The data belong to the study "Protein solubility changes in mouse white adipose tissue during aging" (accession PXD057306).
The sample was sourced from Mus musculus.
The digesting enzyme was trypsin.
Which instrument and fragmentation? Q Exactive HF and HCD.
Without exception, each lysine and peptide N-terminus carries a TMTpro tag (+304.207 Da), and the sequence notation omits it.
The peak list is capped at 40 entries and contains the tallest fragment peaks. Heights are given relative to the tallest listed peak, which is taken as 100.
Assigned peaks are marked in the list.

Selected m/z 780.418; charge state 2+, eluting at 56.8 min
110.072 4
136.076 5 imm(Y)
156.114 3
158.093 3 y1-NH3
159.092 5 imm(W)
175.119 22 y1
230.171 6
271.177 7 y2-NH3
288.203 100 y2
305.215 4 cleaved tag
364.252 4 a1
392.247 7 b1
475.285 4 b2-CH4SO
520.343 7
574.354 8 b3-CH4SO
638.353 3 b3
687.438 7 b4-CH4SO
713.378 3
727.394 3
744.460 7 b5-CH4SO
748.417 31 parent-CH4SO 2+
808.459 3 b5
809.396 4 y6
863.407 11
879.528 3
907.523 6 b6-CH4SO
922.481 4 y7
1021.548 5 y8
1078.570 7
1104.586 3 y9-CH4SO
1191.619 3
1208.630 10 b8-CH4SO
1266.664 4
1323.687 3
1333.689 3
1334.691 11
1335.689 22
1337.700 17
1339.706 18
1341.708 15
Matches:
* SM(ox)VLGYWDIR - high
Monoisotopic mass: 1558.8138 Da
Source protein: Glutathione S-transferase Mu 5 (Gstm5, P48774)
Taxon: Mus musculus
Observed mass: 1558.821 Da